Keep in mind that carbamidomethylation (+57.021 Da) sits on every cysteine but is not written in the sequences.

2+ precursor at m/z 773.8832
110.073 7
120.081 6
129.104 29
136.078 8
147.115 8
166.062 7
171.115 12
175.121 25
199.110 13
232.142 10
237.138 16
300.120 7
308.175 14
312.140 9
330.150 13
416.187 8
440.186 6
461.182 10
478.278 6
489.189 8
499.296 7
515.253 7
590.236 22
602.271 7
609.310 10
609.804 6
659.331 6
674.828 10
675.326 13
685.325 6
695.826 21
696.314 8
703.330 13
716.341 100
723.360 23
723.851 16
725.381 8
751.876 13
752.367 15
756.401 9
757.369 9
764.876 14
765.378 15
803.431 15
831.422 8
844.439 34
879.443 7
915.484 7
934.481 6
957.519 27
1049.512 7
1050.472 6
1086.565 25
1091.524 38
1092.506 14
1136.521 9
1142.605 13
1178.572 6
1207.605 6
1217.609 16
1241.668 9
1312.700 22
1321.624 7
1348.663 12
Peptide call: TPMMELKPNAGSDR - 0.99
Modifications: none; Chemical formula: C63H107N19O22S2; Error: +15.4 ppm; Taxon: Homo sapiens; Precursor neutral mass: 1545.752 Da; Cleavage: one end was not made by the enzyme; Order not shown by the fragments: P8-D13
Ion assignments:
a_2	171.115
y_1	175.121
b_2	199.110
b_3-18	312.140
b_3	330.150
y_4-18	416.187
internal PMME	489.189
b_5	590.236
y_6-17	602.271
y_11^2	609.310
y_12^2	674.828
a_6	675.326
b_6	703.330
y_7	716.341
y_13^2	723.360
precursor-18^2	764.876
precursor-17^2	765.378
b_7	831.422
y_8	844.439
y_9	957.519
y_10	1086.565
y_11	1217.609
y_12	1348.663

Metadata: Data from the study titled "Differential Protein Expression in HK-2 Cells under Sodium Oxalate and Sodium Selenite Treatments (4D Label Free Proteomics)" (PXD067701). Taxonomy: Homo sapiens. Conditions of this sample: strain: HK-2; material: cells; treatment: sodium oxalate. The protease used was trypsin. Spectra were acquired by HCD fragmentation; the instrument was Q Exactive.